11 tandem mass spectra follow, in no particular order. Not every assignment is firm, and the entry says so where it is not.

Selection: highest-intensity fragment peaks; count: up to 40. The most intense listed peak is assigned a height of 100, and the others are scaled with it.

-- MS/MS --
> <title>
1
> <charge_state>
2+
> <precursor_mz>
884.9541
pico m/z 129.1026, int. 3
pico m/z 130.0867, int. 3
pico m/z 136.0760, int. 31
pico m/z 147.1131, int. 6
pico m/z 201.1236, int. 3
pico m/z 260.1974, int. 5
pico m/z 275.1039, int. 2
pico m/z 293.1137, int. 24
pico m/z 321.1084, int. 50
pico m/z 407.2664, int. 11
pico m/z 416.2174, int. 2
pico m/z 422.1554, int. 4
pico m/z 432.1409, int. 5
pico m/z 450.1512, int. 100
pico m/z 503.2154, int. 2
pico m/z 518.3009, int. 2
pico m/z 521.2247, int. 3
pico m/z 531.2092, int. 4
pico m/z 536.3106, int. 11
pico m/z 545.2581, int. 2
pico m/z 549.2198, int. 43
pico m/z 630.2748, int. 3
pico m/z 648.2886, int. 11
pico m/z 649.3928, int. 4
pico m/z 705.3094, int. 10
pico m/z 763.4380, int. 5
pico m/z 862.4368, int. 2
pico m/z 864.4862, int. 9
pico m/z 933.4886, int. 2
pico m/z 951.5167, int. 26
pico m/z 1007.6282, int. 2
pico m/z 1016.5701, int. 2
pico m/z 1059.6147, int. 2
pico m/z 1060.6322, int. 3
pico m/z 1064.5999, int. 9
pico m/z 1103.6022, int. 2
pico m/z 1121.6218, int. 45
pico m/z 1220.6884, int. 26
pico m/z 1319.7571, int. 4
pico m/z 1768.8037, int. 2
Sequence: [Formyl]-EYEVVGLSTNIEFLK
Confidence in the match: fair
What each peak is: 129.1026 -> y1-H2O, 130.0867 -> y1-NH3, 136.0760 -> imm(Y), 147.1131 -> y1, 201.1236 -> internal LS, 260.1974 -> y2, 293.1137 -> a2, 321.1084 -> b2, 407.2664 -> y3, 416.2174 -> internal LSTN, 422.1554 -> a3, 432.1409 -> b3-H2O, 450.1512 -> b3, 518.3009 -> y4-H2O, 521.2247 -> a4, 531.2092 -> b4-H2O, 536.3106 -> y4, 549.2198 -> b4, 630.2748 -> b5-H2O, 648.2886 -> b5, 649.3928 -> y5, 705.3094 -> b6, 763.4380 -> y6, 864.4862 -> y7, 951.5167 -> y8, 1064.5999 -> y9, 1103.6022 -> y10-H2O, 1121.6218 -> y10, 1220.6884 -> y11, 1319.7571 -> y12

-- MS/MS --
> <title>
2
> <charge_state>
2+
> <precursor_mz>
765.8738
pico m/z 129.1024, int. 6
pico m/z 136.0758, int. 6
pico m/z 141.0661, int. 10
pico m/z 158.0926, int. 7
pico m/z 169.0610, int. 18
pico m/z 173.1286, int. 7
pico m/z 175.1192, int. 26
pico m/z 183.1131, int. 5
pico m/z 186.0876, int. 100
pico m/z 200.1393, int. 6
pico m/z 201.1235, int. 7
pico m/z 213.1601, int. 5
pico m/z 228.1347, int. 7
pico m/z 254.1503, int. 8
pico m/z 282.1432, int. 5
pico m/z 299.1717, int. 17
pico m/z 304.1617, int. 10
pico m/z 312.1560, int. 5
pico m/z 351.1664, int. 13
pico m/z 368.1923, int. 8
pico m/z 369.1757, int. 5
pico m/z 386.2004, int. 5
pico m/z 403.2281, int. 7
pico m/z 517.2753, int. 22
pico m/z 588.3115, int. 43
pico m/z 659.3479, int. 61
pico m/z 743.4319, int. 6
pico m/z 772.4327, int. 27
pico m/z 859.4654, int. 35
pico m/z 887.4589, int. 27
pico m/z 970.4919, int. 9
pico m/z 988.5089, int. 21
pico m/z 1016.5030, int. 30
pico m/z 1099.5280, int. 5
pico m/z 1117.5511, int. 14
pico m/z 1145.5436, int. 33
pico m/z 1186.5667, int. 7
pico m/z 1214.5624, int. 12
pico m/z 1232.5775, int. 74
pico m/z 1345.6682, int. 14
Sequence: ANLSEES[Formyl]LAANVER
Confidence in the match: speculative
Not ruled out: ANLS[Formyl]EESLAANVER (speculative)
What each peak is, assuming the first: 158.0926 -> a2, 169.0610 -> b2-NH3, 173.1286 -> internal LS-CO, 175.1192 -> y1, 183.1131 -> internal LS-H2O, 186.0876 -> b2, 200.1393 -> internal NL-CO, 201.1235 -> internal LS, 228.1347 -> internal NL, 282.1432 -> b3-NH3, 299.1717 -> b3, 304.1617 -> y2, 368.1923 -> b4-H2O, 369.1757 -> b4-NH3, 386.2004 -> b4, 403.2281 -> y3, 517.2753 -> y4, 588.3115 -> y5, 659.3479 -> y6, 772.4327 -> y7, 887.4589 -> y8, 1016.5030 -> y9, 1145.5436 -> y10, 1214.5624 -> y11-H2O, 1232.5775 -> y11, 1345.6682 -> y12

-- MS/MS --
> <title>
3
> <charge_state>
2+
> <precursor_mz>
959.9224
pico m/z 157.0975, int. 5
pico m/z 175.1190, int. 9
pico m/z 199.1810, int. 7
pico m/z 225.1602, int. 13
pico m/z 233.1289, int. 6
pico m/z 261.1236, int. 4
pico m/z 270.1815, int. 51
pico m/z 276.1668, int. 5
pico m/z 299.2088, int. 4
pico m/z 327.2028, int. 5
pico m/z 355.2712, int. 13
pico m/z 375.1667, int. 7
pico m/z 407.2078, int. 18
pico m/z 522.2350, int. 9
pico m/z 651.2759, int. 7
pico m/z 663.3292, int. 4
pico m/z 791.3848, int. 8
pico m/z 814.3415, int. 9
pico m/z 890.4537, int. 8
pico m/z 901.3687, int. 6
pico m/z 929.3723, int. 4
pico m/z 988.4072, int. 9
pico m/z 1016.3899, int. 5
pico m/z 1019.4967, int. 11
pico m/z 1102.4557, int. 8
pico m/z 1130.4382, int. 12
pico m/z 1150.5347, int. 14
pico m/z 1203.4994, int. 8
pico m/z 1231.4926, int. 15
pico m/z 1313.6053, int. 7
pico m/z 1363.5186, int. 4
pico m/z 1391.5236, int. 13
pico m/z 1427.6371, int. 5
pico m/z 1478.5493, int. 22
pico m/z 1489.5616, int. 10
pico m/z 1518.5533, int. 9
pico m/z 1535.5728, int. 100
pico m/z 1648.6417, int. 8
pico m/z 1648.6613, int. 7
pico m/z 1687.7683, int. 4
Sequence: TEPYNYMEVQSC[Carbamidomethyl]IQR picked at isotope +1
Confidence in the match: good
What each peak is: 175.1190 -> y1, 663.3292 -> y5, 791.3848 -> y6, 890.4537 -> y7, 1019.4967 -> y8, 1150.5347 -> y9, 1313.6053 -> y10, 1427.6371 -> y11, 1687.7683 -> y13

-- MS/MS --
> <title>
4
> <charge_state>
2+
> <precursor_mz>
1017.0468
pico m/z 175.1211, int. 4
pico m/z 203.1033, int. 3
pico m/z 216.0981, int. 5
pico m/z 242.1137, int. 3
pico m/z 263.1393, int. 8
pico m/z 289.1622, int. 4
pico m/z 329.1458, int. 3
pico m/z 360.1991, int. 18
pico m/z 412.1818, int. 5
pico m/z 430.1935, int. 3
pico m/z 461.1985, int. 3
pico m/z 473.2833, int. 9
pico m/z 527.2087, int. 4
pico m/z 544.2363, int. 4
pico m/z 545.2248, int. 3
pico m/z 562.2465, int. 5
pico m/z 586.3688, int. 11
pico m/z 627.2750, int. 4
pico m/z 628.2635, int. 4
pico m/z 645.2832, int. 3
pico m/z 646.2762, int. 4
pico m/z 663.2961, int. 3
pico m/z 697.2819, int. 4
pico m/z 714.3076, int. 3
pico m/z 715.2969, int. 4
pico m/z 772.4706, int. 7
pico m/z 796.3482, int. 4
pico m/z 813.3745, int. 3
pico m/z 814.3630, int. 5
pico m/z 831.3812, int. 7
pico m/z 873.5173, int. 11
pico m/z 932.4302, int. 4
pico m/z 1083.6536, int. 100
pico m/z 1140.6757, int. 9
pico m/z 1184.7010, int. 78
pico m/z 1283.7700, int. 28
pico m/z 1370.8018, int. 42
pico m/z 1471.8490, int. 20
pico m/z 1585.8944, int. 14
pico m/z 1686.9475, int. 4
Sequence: TTGSTNTSVTPITSVLIANR
Confidence in the match: firm
What each peak is: 175.1211 -> y1, 203.1033 -> b2, 216.0981 -> internal TN, 242.1137 -> b3-H2O, 289.1622 -> y2, 329.1458 -> b4-H2O, 360.1991 -> y3, 430.1935 -> b5-H2O, 473.2833 -> y4, 544.2363 -> b6-H2O, 545.2248 -> b6-NH3, 562.2465 -> b6, 586.3688 -> y5, 645.2832 -> b7-H2O, 663.2961 -> b7, 772.4706 -> y7, 831.3812 -> b9-H2O, 873.5173 -> y8, 932.4302 -> b10-H2O, 1083.6536 -> y10, 1184.7010 -> y11, 1283.7700 -> y12, 1370.8018 -> y13, 1471.8490 -> y14, 1585.8944 -> y15, 1686.9475 -> y16

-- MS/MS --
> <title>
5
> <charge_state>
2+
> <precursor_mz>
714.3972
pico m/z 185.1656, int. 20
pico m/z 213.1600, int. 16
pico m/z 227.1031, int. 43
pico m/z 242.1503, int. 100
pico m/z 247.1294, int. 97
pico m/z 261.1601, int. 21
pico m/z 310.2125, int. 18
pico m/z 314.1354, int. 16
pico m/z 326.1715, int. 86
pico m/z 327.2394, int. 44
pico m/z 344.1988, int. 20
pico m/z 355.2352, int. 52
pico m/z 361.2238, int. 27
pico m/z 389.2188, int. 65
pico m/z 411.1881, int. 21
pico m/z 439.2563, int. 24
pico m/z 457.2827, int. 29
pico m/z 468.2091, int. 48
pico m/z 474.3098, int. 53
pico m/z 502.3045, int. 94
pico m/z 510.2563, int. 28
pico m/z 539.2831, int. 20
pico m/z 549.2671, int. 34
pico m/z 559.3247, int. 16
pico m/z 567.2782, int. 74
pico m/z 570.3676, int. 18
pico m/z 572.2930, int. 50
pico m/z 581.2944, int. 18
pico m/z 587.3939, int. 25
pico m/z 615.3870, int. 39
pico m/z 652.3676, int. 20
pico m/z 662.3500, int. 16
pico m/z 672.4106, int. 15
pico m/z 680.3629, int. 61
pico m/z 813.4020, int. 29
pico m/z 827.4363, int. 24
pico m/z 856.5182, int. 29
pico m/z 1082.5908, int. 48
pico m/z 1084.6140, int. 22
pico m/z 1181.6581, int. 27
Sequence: AGLIFIGPSPEVID
Confidence in the match: firm
What each peak is: 242.1503 -> b3, 247.1294 -> y2, 314.1354 -> internal SPE, 326.1715 -> internal PEV, 327.2394 -> a4, 355.2352 -> b4, 411.1881 -> internal PSPE, 439.2563 -> internal PEVI, 474.3098 -> a5, 502.3045 -> b5, 510.2563 -> internal PSPEV, 572.2930 -> y5, 587.3939 -> a6, 615.3870 -> b6, 672.4106 -> b7, 813.4020 -> y8, 1082.5908 -> b11, 1181.6581 -> b12

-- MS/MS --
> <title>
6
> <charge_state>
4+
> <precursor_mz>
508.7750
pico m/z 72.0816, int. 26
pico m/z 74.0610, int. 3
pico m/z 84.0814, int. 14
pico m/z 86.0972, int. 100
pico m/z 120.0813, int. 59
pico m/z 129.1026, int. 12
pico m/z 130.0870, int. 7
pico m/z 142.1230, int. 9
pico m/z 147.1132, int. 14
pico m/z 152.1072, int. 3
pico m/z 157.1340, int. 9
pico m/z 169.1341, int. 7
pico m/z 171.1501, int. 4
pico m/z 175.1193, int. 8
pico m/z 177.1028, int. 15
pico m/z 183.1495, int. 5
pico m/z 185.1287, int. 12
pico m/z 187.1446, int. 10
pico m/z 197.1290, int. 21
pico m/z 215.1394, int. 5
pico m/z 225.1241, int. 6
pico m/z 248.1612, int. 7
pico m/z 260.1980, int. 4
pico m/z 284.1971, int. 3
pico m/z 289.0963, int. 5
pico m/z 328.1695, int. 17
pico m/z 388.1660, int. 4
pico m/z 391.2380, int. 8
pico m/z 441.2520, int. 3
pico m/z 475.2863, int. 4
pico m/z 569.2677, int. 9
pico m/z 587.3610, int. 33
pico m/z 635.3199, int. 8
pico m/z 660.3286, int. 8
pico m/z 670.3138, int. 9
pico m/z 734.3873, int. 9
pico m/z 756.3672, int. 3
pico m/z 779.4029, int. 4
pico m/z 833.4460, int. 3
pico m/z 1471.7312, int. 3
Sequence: LTAERPDPILAVVC[Carbamidomethyl]GAVTK, carrying a sodium ion in place of a proton (+21.982 Da) at an undetermined site
Confidence in the match: tentative
What each peak is: 72.0816 -> imm(V), 74.0610 -> y1++, 84.0814 -> imm(K-NH3), 86.0972 -> imm(L/I), 129.1026 -> y1-H2O, 130.0870 -> y1-NH3, 147.1132 -> y1, 157.1340 -> internal LA-CO, 185.1287 -> internal LA, 187.1446 -> a2, 197.1290 -> b2-H2O, 215.1394 -> b2, 248.1612 -> y2, 284.1971 -> internal LAV, 289.0963 -> internal C[Carbamidomethyl]GA, 388.1660 -> internal VC[Carbamidomethyl]GA, 475.2863 -> y5, 635.3199 -> y6, 734.3873 -> y7, 779.4029 -> b14++

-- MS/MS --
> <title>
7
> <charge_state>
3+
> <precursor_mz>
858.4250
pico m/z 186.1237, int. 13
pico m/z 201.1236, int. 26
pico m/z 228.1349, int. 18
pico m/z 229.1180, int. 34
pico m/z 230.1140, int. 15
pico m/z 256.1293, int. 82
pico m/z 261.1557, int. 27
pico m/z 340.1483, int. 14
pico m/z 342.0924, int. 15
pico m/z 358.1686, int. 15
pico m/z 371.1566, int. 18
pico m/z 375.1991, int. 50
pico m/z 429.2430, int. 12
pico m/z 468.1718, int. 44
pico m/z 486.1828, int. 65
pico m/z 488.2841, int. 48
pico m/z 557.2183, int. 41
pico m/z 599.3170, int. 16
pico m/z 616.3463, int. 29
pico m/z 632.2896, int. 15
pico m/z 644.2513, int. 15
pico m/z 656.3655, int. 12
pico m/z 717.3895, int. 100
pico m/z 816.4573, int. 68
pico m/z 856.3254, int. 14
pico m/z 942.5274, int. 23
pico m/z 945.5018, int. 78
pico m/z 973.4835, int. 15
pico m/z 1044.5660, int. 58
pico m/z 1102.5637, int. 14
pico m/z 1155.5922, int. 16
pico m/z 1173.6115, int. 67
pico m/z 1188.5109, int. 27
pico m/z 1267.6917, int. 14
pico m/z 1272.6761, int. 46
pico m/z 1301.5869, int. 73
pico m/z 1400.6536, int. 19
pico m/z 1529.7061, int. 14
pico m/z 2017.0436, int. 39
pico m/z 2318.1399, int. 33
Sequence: [Formyl]-VQDDASTEEGKIVEVEVTQLNNK
Confidence in the match: good
What each peak is: 186.1237 -> internal GK, 201.1236 -> internal VT, 228.1349 -> a2, 229.1180 -> internal VE, 230.1140 -> internal TQ, 256.1293 -> b2, 261.1557 -> y2, 358.1686 -> y3-NH3, 371.1566 -> b3, 375.1991 -> y3, 468.1718 -> b4-H2O, 486.1828 -> b4, 488.2841 -> y4, 557.2183 -> b5, 599.3170 -> y5-NH3, 616.3463 -> y5, 644.2513 -> b6, 717.3895 -> y6, 816.4573 -> y7, 856.3254 -> b8-H2O, 945.5018 -> y8, 1044.5660 -> y9, 1155.5922 -> y10-H2O, 1173.6115 -> y10, 1188.5109 -> b11, 1272.6761 -> y11, 1301.5869 -> b12, 1400.6536 -> b13, 1529.7061 -> b14, 2017.0436 -> y18, 2318.1399 -> y21

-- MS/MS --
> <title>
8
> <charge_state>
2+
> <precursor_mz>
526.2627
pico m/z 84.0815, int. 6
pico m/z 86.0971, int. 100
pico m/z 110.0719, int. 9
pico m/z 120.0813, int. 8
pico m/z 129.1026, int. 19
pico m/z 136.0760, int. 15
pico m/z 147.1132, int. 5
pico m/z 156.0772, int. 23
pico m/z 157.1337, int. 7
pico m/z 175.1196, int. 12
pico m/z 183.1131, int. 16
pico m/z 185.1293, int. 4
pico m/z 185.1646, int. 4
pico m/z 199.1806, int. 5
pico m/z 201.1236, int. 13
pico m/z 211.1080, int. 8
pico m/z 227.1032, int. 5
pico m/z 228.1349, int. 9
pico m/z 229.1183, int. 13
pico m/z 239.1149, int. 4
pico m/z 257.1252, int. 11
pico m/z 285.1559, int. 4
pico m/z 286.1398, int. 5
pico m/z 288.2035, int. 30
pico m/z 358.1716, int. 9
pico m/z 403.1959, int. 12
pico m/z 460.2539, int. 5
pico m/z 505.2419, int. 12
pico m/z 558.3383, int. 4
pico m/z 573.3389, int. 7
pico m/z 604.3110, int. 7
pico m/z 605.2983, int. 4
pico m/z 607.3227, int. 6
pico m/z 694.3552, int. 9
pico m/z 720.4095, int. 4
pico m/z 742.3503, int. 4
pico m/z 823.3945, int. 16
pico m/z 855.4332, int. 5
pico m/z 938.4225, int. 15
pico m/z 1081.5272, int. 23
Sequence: LNGYVFTTH
Confidence in the match: firm
What each peak is: 86.0971 -> imm(L/I), 110.0719 -> imm(H), 120.0813 -> imm(F), 136.0760 -> imm(Y), 156.0772 -> y1, 211.1080 -> b2-NH3, 228.1349 -> b2, 239.1149 -> y2-H2O, 257.1252 -> y2, 285.1559 -> b3, 358.1716 -> y3, 505.2419 -> y4, 604.3110 -> y5, 694.3552 -> b6

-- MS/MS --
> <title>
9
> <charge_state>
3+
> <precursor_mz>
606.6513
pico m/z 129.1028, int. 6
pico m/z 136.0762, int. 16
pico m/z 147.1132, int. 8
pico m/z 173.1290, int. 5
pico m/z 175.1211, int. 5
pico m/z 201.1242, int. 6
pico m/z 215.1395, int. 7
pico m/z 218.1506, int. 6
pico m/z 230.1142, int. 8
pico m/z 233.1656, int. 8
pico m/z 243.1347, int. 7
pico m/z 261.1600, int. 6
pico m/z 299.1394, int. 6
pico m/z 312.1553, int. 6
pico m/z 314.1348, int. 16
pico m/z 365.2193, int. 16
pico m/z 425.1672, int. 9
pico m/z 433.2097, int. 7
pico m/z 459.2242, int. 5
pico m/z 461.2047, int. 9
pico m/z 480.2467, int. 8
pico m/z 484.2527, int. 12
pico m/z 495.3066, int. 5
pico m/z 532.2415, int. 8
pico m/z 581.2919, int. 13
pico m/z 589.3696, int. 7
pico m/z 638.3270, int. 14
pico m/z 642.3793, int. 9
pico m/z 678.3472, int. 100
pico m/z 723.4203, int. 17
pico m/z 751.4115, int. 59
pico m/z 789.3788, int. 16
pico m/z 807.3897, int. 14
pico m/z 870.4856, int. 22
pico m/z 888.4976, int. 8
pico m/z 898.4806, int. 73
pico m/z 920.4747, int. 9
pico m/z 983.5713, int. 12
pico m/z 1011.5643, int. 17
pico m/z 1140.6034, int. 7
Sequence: [Formyl]-LDARPGLFLEPTDFAK
Confidence in the match: good
What each peak is: 129.1028 -> y1-H2O, 147.1132 -> y1, 201.1242 -> y2-NH3, 215.1395 -> internal LE-CO, 218.1506 -> y2, 233.1656 -> internal LF-CO, 243.1347 -> internal LE, 261.1600 -> internal LF, 314.1348 -> internal PTD, 365.2193 -> y3, 461.2047 -> internal PTDF, 480.2467 -> y4, 484.2527 -> b4, 532.2415 -> internal PTDFA, 581.2919 -> y5, 638.3270 -> b6, 678.3472 -> y6, 723.4203 -> a7, 751.4115 -> b7, 789.3788 -> y7-H2O, 807.3897 -> y7, 870.4856 -> a8, 898.4806 -> b8, 920.4747 -> y8, 983.5713 -> a9, 1011.5643 -> b9, 1140.6034 -> b10

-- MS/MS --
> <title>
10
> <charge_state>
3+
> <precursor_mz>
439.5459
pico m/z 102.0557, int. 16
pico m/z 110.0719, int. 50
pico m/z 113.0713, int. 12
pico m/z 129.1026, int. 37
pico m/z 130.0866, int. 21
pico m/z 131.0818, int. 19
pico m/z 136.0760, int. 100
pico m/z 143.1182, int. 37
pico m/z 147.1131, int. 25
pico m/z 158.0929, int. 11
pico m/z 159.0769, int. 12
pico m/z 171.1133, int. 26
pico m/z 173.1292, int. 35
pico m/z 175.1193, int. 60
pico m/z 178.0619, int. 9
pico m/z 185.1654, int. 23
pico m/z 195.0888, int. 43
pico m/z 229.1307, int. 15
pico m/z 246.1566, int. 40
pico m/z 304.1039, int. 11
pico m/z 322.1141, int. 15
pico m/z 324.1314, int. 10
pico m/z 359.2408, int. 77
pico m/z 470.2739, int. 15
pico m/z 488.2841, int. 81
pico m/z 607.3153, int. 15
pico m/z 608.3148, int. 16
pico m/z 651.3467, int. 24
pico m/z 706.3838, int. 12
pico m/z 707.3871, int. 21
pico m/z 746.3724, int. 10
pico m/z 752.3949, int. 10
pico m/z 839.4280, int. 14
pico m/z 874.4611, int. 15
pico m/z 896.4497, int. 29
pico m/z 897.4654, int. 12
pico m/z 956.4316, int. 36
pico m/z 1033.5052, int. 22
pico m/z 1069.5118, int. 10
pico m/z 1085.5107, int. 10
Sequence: GTSIDDHEEALK picked at isotope +2
Confidence in the match: good
What each peak is: 102.0557 -> imm(E), 110.0719 -> imm(H), 129.1026 -> y1-H2O, 130.0866 -> y1-NH3, 131.0818 -> a2, 147.1131 -> y1, 159.0769 -> b2, 956.4316 -> y8, 1069.5118 -> y9

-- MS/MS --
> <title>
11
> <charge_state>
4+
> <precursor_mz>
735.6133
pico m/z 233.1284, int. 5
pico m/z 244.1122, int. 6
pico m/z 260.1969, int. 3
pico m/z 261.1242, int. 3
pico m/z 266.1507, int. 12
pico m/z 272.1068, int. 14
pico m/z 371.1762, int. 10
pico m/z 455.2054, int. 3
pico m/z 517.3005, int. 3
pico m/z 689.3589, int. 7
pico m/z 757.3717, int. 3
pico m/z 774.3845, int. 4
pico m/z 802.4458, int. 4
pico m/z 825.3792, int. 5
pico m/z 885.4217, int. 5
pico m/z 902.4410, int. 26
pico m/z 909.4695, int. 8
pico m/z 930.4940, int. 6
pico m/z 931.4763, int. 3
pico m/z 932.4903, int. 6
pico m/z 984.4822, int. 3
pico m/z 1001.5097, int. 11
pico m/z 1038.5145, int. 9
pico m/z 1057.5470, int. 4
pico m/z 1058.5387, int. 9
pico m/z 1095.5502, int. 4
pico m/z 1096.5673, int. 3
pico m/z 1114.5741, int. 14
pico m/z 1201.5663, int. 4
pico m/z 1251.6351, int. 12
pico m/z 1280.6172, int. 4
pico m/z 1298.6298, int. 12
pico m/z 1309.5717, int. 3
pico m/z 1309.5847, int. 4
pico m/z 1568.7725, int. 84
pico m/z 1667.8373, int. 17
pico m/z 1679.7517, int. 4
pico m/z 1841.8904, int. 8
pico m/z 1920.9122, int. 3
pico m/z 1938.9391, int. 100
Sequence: SKEIMNAAGVPC[Propionamide]VPGYHGPEQSVEQLK
Confidence in the match: speculative
What each peak is: 244.1122 -> internal PC[Propionamide]-CO, 260.1969 -> y2, 272.1068 -> internal PC[Propionamide], 371.1762 -> internal VPC[Propionamide], 455.2054 -> internal PGYH, 517.3005 -> y4, 774.3845 -> b7, 885.4217 -> b9-NH3, 902.4410 -> b9, 984.4822 -> b10-NH3, 1001.5097 -> b10, 1057.5470 -> y9, 1096.5673 -> y10-H2O, 1114.5741 -> y10, 1251.6351 -> y11, 1568.7725 -> y14, 1667.8373 -> y15, 1841.8904 -> y16, 1938.9391 -> y17

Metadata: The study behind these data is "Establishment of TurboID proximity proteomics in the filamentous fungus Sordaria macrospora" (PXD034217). organism=Sordaria macrospora. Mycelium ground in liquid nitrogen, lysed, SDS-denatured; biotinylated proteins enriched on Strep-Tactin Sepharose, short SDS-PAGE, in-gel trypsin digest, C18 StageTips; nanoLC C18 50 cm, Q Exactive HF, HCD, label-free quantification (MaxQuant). The protease here was trypsin. Instrument used: Q Exactive HF. Multiply charged fragments may be listed at their singly charged m/z, since the data were charge-deconvoluted.